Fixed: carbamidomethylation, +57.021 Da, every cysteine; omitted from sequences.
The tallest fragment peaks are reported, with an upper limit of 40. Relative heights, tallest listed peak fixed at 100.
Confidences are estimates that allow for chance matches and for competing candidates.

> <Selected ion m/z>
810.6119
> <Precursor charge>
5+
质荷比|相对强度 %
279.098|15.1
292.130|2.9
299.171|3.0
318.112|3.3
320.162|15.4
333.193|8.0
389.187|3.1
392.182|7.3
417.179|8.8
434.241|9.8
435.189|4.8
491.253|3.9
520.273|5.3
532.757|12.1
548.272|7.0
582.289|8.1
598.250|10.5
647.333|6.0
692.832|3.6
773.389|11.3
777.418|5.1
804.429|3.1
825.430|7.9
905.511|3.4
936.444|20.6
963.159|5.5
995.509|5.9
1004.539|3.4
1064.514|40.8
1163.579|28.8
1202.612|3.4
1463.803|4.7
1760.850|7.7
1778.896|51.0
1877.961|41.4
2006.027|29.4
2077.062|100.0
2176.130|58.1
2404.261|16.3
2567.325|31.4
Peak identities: 333.193: y2 +WK | 434.241: y3 +T | 777.418: y6 +ETI | 905.511: y7 +K | 1463.803: y12 | 825.430: y14(2+) +AD | 1778.896: y15 +E | 1877.961: y16 +V | 2006.027: y17 +Q | 2077.062: y18 +A | 2176.130: y19 +V | 2404.261: y21 +DI | 1202.612: y21(2+) | 2567.325: y22 +Y | 318.112: b3 +MEG | 417.179: b4 +V | 773.389: b7 +KEV | 936.444: b8 +Y | 1064.514: b9 +Q | 532.757: b9(2+) | 1163.579: b10 +V | 582.289: b10(2+) | 1760.850: b15 | 389.187: a4 | 279.098: internal-YD | 292.130: internal-YQ | 299.171: internal-VAQ | 320.162: internal-VYG | 392.182: internal-EVY | 435.189: internal-GVYD | 491.253: internal-VYDI | 520.273: internal-KEVY
ID: MEGVKEVYQVYGVYDIVAQVEADAMEKVKETITWK (confidence 0.99)
Molecular formula: C183H286N42O57S2; Protein: Putative transcriptional regulator, AsnC family (NVIE_029220, A0A060HPZ5); Protein positions: 25-59; Taxon: Nitrososphaera viennensis; Neutral mass: 4048.023 Da; Stretches of unproven order: M1-G3, K5-V7, Y11-V13, A22-D23, A24-V28, E30-I32, W34-K35

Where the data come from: Sample source (organism): Nitrososphaera viennensis EN76. Sample details: strain: EN76; material: cells; treatment: copper limitation (TETA chelator); time: 13 days; extract: TRIzol protein extract. Digest: trypsin. Recorded on Q Exactive Plus. The software merged each recognised isotope cluster into one peak at charge 1.